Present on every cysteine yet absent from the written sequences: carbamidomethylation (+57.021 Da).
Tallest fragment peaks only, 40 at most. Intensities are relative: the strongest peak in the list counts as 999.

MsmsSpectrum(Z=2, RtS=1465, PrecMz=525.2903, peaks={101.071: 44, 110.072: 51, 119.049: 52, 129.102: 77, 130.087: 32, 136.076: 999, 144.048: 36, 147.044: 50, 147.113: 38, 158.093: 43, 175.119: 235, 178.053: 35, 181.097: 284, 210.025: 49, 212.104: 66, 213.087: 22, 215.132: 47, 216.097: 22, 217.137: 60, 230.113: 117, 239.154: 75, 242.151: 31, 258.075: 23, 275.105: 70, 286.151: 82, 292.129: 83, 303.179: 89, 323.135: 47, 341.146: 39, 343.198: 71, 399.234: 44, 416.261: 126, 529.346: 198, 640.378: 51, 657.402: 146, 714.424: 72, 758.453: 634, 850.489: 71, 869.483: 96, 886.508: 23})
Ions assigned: 101.071 [Q immonium], 136.076 [Y immonium], 158.093 [y1-NH3], 175.119 [y1], 212.104 [internal QT-H2O], 230.113 [internal QT], 242.151 [internal QL], 275.105 [b2-NH3], 286.151 [y2-NH3], 292.129 [b2], 303.179 [y2], 343.198 [internal TQL], 399.234 [y3-NH3], 416.261 [y3], 529.346 [y4], 640.378 [y5-NH3], 657.402 [y5], 758.453 [y6], 869.483 [y7-NH3], 886.508 [y7]
Peptide candidates:
1. YQTQLIQR (confidence 99%)
Modified residues: none; Formula: C46H76N14O14; Precursor mass error: -0.5 ppm; Cleavages seen: 7 of 7; Source protein: Cytoplasmic dynein 1 heavy chain 1 (Dync1h1, Q9JHU4); Protein positions: 602-609; Organism: Mus musculus; Observed mass: 1048.566 Da

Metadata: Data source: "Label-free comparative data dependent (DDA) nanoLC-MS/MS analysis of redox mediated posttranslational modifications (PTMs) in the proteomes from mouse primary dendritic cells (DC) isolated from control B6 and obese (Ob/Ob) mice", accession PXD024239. Species of origin: Mus musculus. The enzyme used for digestion was trypsin. Data acquired on Q Exactive HF.